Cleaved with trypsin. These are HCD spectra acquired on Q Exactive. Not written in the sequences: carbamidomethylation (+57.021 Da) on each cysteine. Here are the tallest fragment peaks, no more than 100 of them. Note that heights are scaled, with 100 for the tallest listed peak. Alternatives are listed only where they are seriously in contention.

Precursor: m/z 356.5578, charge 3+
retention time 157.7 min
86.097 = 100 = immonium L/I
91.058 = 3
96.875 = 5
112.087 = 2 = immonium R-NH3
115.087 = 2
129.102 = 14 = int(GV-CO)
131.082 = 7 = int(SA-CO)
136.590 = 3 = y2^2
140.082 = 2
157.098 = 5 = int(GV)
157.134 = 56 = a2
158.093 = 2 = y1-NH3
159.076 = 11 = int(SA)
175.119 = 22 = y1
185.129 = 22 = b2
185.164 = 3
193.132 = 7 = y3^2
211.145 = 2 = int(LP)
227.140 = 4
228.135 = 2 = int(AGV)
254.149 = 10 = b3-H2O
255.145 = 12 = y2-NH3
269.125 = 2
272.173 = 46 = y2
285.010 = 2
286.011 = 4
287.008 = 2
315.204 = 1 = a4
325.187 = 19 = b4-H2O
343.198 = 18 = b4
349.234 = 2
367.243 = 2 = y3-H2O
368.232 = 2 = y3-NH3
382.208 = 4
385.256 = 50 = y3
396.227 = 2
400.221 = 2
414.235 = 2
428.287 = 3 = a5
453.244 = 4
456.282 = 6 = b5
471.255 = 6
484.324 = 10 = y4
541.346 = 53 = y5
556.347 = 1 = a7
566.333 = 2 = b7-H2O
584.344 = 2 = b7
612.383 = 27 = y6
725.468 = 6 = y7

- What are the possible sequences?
  AISALAGVLPR
Estimated confidence: almost certain
Could also be: -

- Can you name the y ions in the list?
  y1, y2, y3, y4, y5, y6 and y7.

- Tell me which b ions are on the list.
  b2, b4, b5 and b7.

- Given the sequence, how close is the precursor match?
  Calculated m/z: 356.5572; error: +1.6 ppm.

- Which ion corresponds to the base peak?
  The peak at m/z 86.097 is assigned to immonium L/I, which represents the immonium ion of leucine or isoleucine.